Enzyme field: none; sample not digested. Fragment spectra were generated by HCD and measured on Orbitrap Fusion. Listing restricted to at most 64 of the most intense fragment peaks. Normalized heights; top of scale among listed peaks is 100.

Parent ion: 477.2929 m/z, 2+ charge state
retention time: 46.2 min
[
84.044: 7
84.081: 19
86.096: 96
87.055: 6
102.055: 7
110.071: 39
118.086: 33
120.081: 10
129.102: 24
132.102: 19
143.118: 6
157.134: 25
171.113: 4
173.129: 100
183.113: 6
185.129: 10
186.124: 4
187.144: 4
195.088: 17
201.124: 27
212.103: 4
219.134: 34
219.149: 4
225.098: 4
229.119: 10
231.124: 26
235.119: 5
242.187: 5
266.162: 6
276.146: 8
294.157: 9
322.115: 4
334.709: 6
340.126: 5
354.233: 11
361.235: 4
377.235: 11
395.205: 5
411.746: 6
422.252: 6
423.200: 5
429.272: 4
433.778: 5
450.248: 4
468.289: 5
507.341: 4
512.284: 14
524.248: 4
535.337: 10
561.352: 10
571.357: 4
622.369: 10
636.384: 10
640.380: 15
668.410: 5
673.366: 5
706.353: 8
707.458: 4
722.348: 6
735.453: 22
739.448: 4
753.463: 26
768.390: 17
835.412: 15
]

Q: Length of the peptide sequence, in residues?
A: Peptide length = 9 residues.

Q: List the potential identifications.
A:
#1 SLLKHGVSL [0.99]

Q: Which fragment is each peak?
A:
* 84.081 = K-NH3 immonium
* 86.096 = L/I immonium
* 110.071 = H immonium
* 132.102 = y1+
* 173.129 = a2+
* 183.113 = b2-H2O+
* 195.088 = internal HG
* 201.124 = b2+
* 219.134 = y2+
* 242.187 = internal LK
* 266.162 = internal KH
* 294.157 = internal HGV
* 377.235 = y7++
* 411.746 = b8++
* 422.252 = internal KHGV
* 433.778 = y8++
* 468.289 = precursor-H2O++
* 512.284 = y5+
* 561.352 = b5-H2O+
* 622.369 = y6-H2O+
* 636.384 = b6+
* 640.380 = y6+
* 707.458 = a7+
* 735.453 = b7+
* 753.463 = y7+
Another precursor seems to contribute: ALDSHPTIV [z=2] - y1+ 118.086, b2+ 185.129, y4+ 429.272, b5+ 524.248, b7+ 722.348, y7+ 768.390